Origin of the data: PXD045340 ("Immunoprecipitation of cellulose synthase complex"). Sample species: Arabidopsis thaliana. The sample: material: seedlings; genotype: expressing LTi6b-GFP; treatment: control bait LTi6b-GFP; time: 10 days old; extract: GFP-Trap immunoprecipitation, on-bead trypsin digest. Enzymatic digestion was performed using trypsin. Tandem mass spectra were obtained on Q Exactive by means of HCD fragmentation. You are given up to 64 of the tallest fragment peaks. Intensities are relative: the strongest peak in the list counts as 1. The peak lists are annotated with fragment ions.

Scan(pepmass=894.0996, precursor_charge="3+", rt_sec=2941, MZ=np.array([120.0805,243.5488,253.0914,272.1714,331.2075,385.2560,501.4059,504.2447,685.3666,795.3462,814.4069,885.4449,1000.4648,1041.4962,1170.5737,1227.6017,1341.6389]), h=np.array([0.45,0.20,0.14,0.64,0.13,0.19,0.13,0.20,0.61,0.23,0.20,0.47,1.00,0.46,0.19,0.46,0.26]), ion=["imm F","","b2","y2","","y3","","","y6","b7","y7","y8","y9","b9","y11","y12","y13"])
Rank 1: DHPGM(ox)IQVFLGQNGGLDAEGNELPR (confidence 0.98)
Molecular formula: C114H178N34O39S; Theoretical neutral mass: 2679.2711 Da; Mass error: +2.2 ppm; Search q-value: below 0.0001; Observed mass: 2679.277 Da; Order taken from the database: D1-H2, P3-Q7, V8-F9, L10-Q12, G15-L16, G20-E22, P24-R25